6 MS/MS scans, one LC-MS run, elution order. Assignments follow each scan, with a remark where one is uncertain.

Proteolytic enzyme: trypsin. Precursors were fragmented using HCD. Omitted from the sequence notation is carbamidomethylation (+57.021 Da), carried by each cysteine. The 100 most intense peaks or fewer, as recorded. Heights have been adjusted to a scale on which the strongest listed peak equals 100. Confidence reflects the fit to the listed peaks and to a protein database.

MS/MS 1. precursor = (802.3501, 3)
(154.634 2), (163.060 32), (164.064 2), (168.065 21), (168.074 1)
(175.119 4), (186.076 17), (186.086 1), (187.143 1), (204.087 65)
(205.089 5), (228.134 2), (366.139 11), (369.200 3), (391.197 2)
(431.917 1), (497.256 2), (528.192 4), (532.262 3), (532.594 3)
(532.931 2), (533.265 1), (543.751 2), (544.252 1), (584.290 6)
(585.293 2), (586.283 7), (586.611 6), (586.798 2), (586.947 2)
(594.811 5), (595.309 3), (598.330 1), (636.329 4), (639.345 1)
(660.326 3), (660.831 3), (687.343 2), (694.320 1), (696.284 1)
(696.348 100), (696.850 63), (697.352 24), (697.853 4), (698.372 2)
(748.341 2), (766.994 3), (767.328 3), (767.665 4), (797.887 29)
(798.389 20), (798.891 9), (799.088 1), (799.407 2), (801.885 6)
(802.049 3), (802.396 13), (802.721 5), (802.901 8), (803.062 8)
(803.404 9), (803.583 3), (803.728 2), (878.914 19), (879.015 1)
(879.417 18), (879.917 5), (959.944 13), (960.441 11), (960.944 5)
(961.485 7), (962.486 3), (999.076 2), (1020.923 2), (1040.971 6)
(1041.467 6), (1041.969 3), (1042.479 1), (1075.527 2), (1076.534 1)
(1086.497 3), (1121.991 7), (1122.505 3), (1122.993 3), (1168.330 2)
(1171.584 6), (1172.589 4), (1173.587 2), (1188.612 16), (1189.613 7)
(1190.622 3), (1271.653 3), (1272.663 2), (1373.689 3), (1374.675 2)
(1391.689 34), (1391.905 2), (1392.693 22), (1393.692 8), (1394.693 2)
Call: LN(HexNAc2Hex5)YTLSQGHR [high]
Order not shown by the fragments: T4-L5, G8-H9
Fragment assignments: 696.348 = Y1^2, 204.087 = oxonium HexNAc, 696.850 = Y1^2 iso1, 1391.689 = Y1, 797.887 = Y2^2, 697.352 = Y1^2 iso2, 1392.693 = Y1 iso1, 168.065 = oxonium HexNAc-2H2O, 798.389 = Y2^2 iso1, 878.914 = Y3^2, 879.417 = Y3^2 iso1, 186.076 = oxonium HexNAc-H2O, 1188.612 = Y0, 959.944 = Y4^2, 366.139 = oxonium HexHexNAc, 960.441 = Y4^2 iso1, 798.891 = Y2^2 iso2, 1393.692 = Y1 iso2, 1189.613 = Y0 iso1, 961.485 = y8, 586.283 = Y3^3, 584.290 = y5, 1040.971 = Y5^2, 1041.467 = Y5^2 iso1, 879.917 = Y3^2 iso2, 960.944 = Y4^2 iso2, 205.089 = oxonium HexNAc iso1, 594.811 = Y0^2, 528.192 = oxonium Hex2HexNAc, 697.853 = Y1^2 iso3, 175.119 = y1, 595.309 = Y0^2 iso1, 1041.969 = Y5^2 iso2, 532.262 = Y2^3, 369.200 = y3, 962.486 = y8 iso1, 532.594 = Y2^3 iso1, 1190.622 = Y0 iso2, 532.931 = Y2^3 iso2, 228.134 = b2, 1394.693 = Y1 iso3, 1075.527 = y9, 497.256 = y4, 391.197 = b3, 585.293 = y5 iso1, 186.086 = internal QG, 1076.534 = y9 iso1, 1042.479 = Y5^2 iso3, 533.265 = Y2^3 iso3, 694.320 = Y5^3

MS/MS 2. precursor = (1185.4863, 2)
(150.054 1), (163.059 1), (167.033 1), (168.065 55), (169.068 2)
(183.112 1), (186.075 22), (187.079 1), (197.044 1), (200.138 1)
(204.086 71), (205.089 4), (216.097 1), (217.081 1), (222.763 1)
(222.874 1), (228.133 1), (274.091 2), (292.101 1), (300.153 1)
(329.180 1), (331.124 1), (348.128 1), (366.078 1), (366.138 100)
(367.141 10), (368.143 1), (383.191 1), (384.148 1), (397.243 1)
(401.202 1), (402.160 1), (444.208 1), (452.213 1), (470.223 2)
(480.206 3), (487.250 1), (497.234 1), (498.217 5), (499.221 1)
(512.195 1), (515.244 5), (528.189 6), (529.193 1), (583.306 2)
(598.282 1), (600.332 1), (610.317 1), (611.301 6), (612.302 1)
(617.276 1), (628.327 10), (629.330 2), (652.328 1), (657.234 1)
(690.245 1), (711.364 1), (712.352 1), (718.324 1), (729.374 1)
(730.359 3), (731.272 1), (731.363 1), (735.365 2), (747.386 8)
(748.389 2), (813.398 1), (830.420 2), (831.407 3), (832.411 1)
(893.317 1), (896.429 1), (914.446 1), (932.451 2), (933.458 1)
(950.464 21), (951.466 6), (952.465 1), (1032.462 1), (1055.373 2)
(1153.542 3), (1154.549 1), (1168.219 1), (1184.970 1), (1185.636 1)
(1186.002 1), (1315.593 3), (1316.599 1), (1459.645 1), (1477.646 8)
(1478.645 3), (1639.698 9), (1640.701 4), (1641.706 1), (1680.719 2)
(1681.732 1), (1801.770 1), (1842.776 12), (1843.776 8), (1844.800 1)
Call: no reliable match

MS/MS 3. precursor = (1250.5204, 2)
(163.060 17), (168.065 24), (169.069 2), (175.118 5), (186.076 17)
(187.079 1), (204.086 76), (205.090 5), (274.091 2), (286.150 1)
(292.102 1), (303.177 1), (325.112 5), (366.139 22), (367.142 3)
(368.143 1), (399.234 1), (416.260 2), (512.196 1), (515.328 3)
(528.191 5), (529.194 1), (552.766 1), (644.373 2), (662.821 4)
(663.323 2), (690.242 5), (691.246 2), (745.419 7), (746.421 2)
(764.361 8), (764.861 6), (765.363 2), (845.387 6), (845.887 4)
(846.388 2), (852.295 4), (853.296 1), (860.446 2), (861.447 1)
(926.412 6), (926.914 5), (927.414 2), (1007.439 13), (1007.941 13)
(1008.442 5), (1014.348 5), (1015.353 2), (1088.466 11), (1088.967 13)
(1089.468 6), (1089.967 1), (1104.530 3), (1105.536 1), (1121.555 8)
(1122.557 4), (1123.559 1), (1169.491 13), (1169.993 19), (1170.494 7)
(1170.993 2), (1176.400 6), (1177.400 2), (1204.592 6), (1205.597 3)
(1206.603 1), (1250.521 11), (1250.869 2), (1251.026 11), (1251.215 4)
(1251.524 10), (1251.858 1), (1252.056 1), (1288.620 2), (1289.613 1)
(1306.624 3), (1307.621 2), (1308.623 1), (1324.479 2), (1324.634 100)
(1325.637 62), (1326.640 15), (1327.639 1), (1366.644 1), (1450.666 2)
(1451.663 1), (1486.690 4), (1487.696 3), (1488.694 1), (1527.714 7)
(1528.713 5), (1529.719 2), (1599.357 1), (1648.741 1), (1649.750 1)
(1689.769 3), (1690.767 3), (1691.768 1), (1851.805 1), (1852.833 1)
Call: FNDTEVLQR with an N-glycan of about 1378 Da, composition not settled [high]
Fragment assignments: 1324.634 = Y1, 204.086 = oxonium HexNAc, 1325.637 = Y1 iso1, 168.065 = oxonium HexNAc-2H2O, 366.139 = oxonium HexHexNAc, 186.076 = oxonium HexNAc-H2O, 1326.640 = Y1 iso2, 1007.941 = Y5^2 iso1, 1007.439 = Y5^2, 1251.026 = precursor^2 iso1, 1250.521 = precursor^2, 1251.524 = precursor^2 iso2, 764.361 = Y2^2, 1121.555 = Y0, 745.419 = y6, 1527.714 = Y2, 926.412 = Y4^2, 764.861 = Y2^2 iso1, 845.387 = Y3^2, 926.914 = Y4^2 iso1, 1528.713 = Y2 iso1, 528.191 = oxonium Hex2HexNAc, 205.090 = oxonium HexNAc iso1, 175.118 = y1, 1008.442 = Y5^2 iso2, 845.887 = Y3^2 iso1, 1122.557 = Y0 iso1, 662.821 = Y1^2, 367.142 = oxonium HexHexNAc iso1, 1689.769 = Y3, 515.328 = y4, 1690.767 = Y3 iso1, 663.323 = Y1^2 iso1, 927.414 = Y4^2 iso2, 746.421 = y6 iso1, 860.446 = y7, 416.260 = y3, 169.069 = oxonium HexNAc-2H2O iso1, 1529.719 = Y2 iso2, 846.388 = Y3^2 iso2, 644.373 = y5, 765.363 = Y2^2 iso2, 187.079 = oxonium HexNAc-H2O iso1, 1327.639 = Y1 iso3, 303.177 = y2, 286.150 = y2-NH3, 1851.805 = Y4, 1691.768 = Y3 iso2, 368.143 = oxonium HexHexNAc iso2, 529.194 = oxonium Hex2HexNAc iso1, 1123.559 = Y0 iso2, 861.447 = y7 iso1

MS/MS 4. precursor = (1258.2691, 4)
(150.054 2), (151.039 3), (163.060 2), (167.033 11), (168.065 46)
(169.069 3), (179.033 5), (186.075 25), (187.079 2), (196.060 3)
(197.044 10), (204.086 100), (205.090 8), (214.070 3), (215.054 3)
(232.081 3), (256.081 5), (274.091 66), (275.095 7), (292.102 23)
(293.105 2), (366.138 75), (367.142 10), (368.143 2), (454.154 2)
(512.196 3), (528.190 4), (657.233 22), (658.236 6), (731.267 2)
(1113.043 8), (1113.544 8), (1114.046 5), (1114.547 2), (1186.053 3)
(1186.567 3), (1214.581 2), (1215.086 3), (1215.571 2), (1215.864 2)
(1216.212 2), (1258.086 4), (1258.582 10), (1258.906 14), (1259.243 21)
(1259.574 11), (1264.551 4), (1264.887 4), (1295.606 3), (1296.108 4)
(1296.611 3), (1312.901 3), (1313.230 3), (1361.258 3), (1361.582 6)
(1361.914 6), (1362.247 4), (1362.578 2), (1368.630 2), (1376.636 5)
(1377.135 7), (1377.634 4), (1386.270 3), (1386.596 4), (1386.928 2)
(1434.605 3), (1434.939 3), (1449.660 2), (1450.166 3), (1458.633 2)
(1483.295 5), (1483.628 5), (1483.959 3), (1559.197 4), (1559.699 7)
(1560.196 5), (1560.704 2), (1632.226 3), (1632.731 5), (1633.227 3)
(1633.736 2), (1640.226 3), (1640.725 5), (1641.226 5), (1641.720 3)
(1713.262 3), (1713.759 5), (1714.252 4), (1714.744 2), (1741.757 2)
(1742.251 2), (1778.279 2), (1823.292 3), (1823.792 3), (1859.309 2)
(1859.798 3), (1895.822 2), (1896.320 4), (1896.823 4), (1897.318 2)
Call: unknown

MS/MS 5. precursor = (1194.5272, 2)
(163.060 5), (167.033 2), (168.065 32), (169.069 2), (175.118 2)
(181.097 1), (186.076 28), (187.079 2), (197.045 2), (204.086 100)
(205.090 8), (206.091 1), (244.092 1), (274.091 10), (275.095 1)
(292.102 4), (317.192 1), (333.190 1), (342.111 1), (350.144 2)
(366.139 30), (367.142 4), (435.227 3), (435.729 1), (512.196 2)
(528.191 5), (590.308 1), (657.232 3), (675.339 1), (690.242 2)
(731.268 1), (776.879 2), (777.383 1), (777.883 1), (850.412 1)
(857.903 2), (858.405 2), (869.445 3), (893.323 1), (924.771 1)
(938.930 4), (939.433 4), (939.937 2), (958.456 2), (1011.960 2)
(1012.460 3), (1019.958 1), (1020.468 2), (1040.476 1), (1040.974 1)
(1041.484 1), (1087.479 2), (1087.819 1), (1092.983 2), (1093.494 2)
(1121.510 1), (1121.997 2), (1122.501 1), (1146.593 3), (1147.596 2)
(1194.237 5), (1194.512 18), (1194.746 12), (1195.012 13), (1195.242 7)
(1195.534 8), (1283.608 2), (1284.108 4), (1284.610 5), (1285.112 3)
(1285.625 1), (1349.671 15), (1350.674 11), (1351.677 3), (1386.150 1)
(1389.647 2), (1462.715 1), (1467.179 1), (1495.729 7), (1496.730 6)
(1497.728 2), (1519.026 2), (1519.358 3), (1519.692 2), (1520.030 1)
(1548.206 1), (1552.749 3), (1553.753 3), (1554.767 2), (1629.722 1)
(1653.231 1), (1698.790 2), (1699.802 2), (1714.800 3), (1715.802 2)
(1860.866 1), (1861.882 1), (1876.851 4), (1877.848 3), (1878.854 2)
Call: VINETWAWK, glycosylated (about 1241 Da of glycan, composition uncertain) [high]
Fragment assignments: 204.086 = oxonium HexNAc, 168.065 = oxonium HexNAc-2H2O, 366.139 = oxonium HexHexNAc, 186.076 = oxonium HexNAc-H2O, 1349.671 = Y1, 1350.674 = Y1 iso1, 205.090 = oxonium HexNAc iso1, 1495.729 = Y1+Fuc, 1496.730 = Y1+Fuc iso1, 528.191 = oxonium Hex2HexNAc, 367.142 = oxonium HexHexNAc iso1, 938.930 = Y4^2, 1876.851 = Y4, 939.433 = Y4^2 iso1, 1877.848 = Y4 iso1, 1146.593 = Y0, 1351.677 = Y1 iso2, 1553.753 = Y2 iso1, 1714.800 = Y3, 1552.749 = Y2, 1698.790 = Y2+Fuc, 1715.802 = Y3 iso1, 187.079 = oxonium HexNAc-H2O iso1, 169.069 = oxonium HexNAc-2H2O iso1, 857.903 = Y3^2, 512.196 = oxonium HexHexNAcFuc, 1147.596 = Y0 iso1, 1497.728 = Y1+Fuc iso2, 1699.802 = Y2+Fuc iso1, 1878.854 = Y4 iso2, 1020.468 = Y5^2 iso1, 939.937 = Y4^2 iso2, 776.879 = Y2^2, 858.405 = Y3^2 iso1, 1554.767 = Y2 iso2, 590.308 = y4, 1019.958 = Y5^2, 333.190 = y2, 675.339 = Y1^2, 206.091 = oxonium HexNAc iso2, 777.383 = Y2^2 iso1, 244.092 = internal NE, 777.883 = Y2^2 iso2

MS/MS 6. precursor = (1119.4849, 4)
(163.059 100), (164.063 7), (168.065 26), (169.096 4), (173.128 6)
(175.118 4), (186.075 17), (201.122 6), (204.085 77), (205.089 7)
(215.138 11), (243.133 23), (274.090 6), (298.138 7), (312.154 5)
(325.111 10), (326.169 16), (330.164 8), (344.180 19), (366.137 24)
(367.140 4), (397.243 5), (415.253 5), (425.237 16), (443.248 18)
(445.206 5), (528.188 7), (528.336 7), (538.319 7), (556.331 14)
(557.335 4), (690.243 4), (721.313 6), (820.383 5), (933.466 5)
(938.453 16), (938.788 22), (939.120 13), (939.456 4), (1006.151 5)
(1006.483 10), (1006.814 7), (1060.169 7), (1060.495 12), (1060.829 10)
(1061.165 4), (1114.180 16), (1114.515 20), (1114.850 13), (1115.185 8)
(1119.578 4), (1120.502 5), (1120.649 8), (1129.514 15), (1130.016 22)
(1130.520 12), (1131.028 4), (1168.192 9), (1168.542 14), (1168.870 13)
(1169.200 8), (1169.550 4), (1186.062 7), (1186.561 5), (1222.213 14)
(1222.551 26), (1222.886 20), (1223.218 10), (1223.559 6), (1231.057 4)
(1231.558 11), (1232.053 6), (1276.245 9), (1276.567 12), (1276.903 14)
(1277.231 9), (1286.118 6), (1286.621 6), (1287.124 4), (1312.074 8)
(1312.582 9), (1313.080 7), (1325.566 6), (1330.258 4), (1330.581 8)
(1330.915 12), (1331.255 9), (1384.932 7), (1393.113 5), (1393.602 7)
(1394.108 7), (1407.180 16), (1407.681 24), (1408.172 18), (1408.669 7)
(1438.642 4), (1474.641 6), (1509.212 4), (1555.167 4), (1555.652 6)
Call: IETVLPAEFFEVLSSSQNGSYHR plus an N-glycan near 1865 Da; its composition is open [high]
Fragment assignments: 204.085 = oxonium HexNAc, 168.065 = oxonium HexNAc-2H2O, 1407.681 = Y1^2 iso1, 366.137 = oxonium HexHexNAc, 243.133 = b2, 938.788 = Y1^3 iso1, 1114.515 = Y4^3 iso1, 344.180 = b3, 443.248 = b4, 1408.172 = Y1^2 iso2, 186.075 = oxonium HexNAc-H2O, 938.453 = Y1^3, 1114.180 = Y4^3, 326.169 = b3-H2O, 1407.180 = Y1^2, 425.237 = b4-H2O, 556.331 = b5, 939.120 = Y1^3 iso2, 1114.850 = Y4^3 iso2, 1060.495 = Y3^3 iso1, 215.138 = a2, 1060.829 = Y3^3 iso2, 1006.483 = Y2^3 iso1, 1168.192 = Y5^3, 1115.185 = Y4^3 iso3, 330.164 = internal ETV, 528.188 = oxonium Hex2HexNAc, 1060.169 = Y3^3, 298.138 = internal PAE, 538.319 = b5-H2O, 1408.669 = Y1^2 iso3, 528.336 = a5, 205.089 = oxonium HexNAc iso1, 1006.814 = Y2^3 iso2, 173.128 = internal TV-CO, 721.313 = internal PAEFFE, 201.122 = internal TV, 415.253 = a4, 312.154 = internal ETV-H2O, 445.206 = internal PAEF, 1006.151 = Y2^3, 1061.165 = Y3^3 iso3, 175.118 = y1, 367.140 = oxonium HexHexNAc iso1, 169.096 = internal PA, 939.456 = Y1^3 iso3, 557.335 = b5 iso1